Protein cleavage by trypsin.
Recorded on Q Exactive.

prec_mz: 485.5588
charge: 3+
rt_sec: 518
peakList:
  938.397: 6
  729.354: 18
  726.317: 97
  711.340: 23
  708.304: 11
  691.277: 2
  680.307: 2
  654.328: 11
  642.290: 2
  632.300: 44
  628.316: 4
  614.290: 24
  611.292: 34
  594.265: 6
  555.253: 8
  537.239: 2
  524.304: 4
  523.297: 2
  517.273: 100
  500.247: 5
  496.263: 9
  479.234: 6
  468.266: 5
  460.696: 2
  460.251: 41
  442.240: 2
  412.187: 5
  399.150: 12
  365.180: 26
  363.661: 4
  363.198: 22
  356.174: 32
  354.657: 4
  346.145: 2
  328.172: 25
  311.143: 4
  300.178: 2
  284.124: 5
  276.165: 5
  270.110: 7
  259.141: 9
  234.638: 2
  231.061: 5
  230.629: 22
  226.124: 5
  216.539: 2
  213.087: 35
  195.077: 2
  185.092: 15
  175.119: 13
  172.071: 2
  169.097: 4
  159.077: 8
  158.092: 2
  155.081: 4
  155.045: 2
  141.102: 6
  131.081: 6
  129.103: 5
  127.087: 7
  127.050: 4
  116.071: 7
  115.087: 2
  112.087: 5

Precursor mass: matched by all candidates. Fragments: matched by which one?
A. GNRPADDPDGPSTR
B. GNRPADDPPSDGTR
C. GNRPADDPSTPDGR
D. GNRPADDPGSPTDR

A.

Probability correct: 0.99
Interpreted peaks: {"175.119": "y1", "276.165": "y2", "363.198": "y3", "460.251": "y4", "230.629": "y4 2+", "517.273": "y5", "259.141": "y5 2+", "632.300": "y6", "729.354": "y7", "365.180": "y7 2+", "172.071": "b2", "328.172": "b3", "496.263": "b5", "611.292": "b6", "726.317": "b7", "363.661": "b7 2+", "412.187": "b8 2+", "938.397": "b9", "158.092": "y1-NH3", "442.240": "y4-H2O", "500.247": "y5-NH3", "614.290": "y6-H2O", "711.340": "y7-H2O", "356.174": "y7-H2O 2+", "555.253": "y11-H2O 2+", "155.045": "b2-NH3", "311.143": "b3-NH3", "479.234": "b5-NH3", "594.265": "b6-NH3", "708.304": "b7-H2O", "354.657": "b7-H2O 2+", "460.696": "b9-H2O 2+", "300.178": "a3", "468.266": "a5", "127.087": "GP-CO internal", "141.102": "PA-CO internal", "155.081": "GP internal", "169.097": "PA internal", "185.092": "PS internal", "213.087": "DP internal", "231.061": "DD internal", "270.110": "PDG internal", "284.124": "PAD internal", "399.150": "PADD internal", "112.087": "immonium R-NH3"}